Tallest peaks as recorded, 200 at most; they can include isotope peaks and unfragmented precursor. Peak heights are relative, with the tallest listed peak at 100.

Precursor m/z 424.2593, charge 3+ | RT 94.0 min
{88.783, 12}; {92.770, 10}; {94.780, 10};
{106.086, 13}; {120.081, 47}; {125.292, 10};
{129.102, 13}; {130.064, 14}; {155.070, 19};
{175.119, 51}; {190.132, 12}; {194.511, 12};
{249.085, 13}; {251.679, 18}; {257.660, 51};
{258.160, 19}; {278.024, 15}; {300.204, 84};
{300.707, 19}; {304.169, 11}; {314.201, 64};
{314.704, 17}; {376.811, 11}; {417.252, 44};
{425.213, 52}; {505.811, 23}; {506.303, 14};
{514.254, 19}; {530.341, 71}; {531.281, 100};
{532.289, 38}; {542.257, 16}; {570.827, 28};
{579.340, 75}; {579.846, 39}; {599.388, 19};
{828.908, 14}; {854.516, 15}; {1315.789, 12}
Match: LFRLPINIER - 0.99
Calculated mass: 1269.7557 Da | Matched intensity: 56% | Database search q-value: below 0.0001 | From protein: histidine kinase (BATR1942_12335, A0ABM5LZR2) | Location: 307-316 | Measured neutral mass: 1269.756 Da
Peak annotations: 531.281 y4, 579.340 y9(2+), 530.341 b4, 314.201 b5(2+), 175.119 y1, 120.081 immonium F, 417.252 y3, 579.846 y9(2+) M+1, 532.289 y4 M+1, 570.827 y9-NH3(2+), 505.811 y8(2+), 514.254 y4-NH3, 314.704 b5(2+) M+1, 854.516 b7

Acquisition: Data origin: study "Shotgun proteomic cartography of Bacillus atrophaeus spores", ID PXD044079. Material from Bacillus atrophaeus ATCC 9372 was analysed. Conditions of this sample: strain: ATCC 9372; material: spores; extract: SDS-PAGE single band, trypsin digest. Protease: trypsin. Measurements were performed with Q Exactive HF as the instrument.